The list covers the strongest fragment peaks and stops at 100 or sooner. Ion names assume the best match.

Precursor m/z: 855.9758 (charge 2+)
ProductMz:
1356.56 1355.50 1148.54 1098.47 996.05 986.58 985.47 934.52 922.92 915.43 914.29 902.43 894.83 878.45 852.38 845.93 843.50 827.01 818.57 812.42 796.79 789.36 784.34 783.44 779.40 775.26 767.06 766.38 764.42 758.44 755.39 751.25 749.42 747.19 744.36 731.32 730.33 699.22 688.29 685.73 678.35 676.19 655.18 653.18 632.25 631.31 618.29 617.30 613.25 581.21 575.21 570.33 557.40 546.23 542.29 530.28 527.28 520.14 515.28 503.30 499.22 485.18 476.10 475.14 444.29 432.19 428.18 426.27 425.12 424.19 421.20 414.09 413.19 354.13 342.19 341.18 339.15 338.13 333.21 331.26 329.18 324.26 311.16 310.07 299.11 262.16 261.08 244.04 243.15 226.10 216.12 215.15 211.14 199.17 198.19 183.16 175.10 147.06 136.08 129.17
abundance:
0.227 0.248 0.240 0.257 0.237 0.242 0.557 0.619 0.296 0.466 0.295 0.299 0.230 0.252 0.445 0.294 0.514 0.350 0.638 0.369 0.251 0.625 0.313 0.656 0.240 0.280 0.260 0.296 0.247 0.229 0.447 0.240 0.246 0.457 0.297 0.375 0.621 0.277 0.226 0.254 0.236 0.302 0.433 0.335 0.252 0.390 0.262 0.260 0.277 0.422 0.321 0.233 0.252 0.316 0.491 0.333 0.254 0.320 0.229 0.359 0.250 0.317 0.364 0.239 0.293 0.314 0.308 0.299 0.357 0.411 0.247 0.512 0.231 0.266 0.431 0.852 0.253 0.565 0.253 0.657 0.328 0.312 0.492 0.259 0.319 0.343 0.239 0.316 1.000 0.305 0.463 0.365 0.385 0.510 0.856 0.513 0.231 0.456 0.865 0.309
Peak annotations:
| m/z | ion |
|---|---|
| 147.06 | y1 +K |
| 331.26 | y3 +PS |
| 444.29 | y4 +I |
| 581.21 | y5 +H |
| 744.36 | y6 +Y |
| 985.47 | y9 +GAI |
| 557.40 | y10++ +Q |
| 1355.50 | y12 +EL |
| 678.35 | y12++ |
| 243.15 | b2 +EL |
| 485.18 | b4 +LE |
| 783.44 | b7 +LQG |
| 129.17 | y1-H2O |
| 338.13 | b3-H2O |
| 766.38 | b7-NH3 |
| 215.15 | a2 |
| 570.33 | a5 |
| 136.08 | immonium Y |
| 784.34 | b7 isotope |
| 986.58 | y9 isotope |
| 1356.56 | y12 isotope |
Best hit: ELLELQGAIYHIPSK
Reliability: 99%
Molecular formula: C79H127N19O23
Monoisotopic mass: 1709.9352 Da
Precursor error: +1.1 ppm
Intensity explained: 24%
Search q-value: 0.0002

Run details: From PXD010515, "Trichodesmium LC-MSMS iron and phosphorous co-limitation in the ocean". The analysed material came from Trichodesmium erythraeum IMS101. Conditions of this sample: strain: IMS101. The protease here was trypsin. The mass spectrometer was Orbitrap Fusion. Low-resolution MS/MS; allow 0.5 m/z on fragment masses.